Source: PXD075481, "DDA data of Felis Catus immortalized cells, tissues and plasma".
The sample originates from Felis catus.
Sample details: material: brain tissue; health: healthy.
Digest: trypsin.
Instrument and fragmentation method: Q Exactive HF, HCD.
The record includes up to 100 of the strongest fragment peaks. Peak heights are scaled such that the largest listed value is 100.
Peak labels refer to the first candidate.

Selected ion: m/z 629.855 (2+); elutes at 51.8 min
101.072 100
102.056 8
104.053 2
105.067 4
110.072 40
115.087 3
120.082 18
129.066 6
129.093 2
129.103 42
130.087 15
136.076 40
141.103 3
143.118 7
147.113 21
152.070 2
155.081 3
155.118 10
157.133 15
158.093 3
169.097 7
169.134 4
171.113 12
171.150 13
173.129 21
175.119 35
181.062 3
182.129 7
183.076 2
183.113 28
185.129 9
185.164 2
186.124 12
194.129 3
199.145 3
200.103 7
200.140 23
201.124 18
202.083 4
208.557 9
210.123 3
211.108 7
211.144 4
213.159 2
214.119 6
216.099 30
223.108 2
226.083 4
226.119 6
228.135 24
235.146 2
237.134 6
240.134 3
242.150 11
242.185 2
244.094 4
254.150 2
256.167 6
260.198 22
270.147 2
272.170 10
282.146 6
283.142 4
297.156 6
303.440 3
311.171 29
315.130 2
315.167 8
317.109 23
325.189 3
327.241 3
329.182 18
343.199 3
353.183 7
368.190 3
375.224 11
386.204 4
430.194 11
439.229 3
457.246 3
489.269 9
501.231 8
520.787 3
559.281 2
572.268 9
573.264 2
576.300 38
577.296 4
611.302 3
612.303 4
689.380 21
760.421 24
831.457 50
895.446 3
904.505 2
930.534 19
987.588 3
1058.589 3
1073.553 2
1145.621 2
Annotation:
147.11 → y1+
260.20 → y2+
375.22 → y3+
489.27 → y4+
576.30 → y5+
689.38 → y6+
760.42 → y7+
831.46 → y8+
930.53 → y9+
1058.59 → y10+
1145.62 → y11+
201.12 → b2+
329.18 → b3+
129.10 → y1-H2O+
130.09 → y1-NH3+
242.19 → y2-H2O+
559.28 → y5-NH3+
520.79 → y10-H2O++
183.11 → b2-H2O+
311.17 → b3-H2O+
173.13 → a2+
242.15 → int(VAA)
256.17 → int(AAI)
297.16 → int(SQV-H2O)
315.17 → int(SQV)
317.11 → int(SND)
343.20 → int(AAIS)
386.20 → int(SQVA)
430.19 → int(ISND)
101.07 → immonium Q
Proposed sequence: LSQVAAISNDLK (confidence 99%)
PTMs: none | Bond coverage: 11 of 11 | Organism: Felis catus | Neutral mass: 1257.695 Da | Termini: one end was not made by the enzyme | Stretches of unproven order: none